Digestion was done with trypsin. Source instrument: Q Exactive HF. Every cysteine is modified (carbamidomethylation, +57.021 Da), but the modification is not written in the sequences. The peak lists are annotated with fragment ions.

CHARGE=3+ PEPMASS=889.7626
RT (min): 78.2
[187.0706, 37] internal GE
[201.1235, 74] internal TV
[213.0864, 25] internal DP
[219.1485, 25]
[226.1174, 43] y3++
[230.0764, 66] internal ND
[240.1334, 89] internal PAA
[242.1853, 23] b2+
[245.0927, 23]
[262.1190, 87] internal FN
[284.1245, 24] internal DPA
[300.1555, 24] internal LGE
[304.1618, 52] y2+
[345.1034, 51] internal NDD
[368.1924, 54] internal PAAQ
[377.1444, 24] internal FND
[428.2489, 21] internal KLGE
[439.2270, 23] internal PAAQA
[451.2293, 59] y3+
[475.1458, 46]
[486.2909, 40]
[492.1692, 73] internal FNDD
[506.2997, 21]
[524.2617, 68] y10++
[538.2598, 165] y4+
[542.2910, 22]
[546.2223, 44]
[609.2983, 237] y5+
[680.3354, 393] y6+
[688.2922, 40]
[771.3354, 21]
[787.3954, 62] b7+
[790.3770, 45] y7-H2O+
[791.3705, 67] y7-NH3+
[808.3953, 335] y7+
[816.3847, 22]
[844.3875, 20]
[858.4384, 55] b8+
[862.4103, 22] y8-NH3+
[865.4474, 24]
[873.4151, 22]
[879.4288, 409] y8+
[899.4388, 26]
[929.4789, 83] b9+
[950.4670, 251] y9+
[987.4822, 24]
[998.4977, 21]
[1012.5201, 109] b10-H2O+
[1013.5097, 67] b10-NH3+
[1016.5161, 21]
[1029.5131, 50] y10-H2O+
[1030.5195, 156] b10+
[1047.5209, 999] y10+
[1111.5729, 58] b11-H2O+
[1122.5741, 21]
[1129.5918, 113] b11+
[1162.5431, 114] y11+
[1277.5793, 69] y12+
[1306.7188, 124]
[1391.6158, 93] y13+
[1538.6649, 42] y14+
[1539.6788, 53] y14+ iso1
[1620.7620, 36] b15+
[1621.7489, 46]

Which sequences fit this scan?
LKLGEMDAATVFNDDPAAQAASFER
Probability: 99%
Alternative assignments: n/a